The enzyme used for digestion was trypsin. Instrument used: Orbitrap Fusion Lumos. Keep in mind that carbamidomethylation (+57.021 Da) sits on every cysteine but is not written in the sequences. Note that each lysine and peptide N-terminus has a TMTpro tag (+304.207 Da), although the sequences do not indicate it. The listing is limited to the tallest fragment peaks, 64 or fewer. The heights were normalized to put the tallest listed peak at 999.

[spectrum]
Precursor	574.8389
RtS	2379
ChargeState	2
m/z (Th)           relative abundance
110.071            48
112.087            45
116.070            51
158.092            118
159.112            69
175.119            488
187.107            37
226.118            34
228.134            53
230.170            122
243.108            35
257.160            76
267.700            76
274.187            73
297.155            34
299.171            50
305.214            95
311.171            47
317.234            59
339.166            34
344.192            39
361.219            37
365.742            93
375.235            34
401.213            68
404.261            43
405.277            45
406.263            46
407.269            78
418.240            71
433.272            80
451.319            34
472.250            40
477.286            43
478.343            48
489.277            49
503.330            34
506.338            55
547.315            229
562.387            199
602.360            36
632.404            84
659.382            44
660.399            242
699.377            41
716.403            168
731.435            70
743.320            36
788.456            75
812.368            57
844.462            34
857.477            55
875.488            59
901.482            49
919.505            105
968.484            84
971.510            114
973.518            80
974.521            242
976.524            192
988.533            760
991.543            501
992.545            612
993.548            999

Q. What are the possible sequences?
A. QGGLAGSVR
Chance of being right: 99%

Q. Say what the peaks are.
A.
112.09: R-NH3 immonium
158.09: y1-NH3
175.12: y1
228.13: int GGL
257.16: y2-NH3
274.19: y2
299.17: int GGLA
305.21: intact tag
344.19: y3-NH3
361.22: y3
401.21: y4-NH3
405.28: a1
418.24: y4
433.27: b1
472.25: y5-NH3
489.28: y5
547.32: b3
602.36: y6
632.40: a4
659.38: y7
660.40: b4
699.38: y8-NH3
716.40: y8
731.44: b5
788.46: b6
857.48: b7-H2O
875.49: b7

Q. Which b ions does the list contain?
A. b1, b3, b4, b5, b6 and b7.

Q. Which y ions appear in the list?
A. y1, y2, y3, y4, y5, y6, y7 and y8.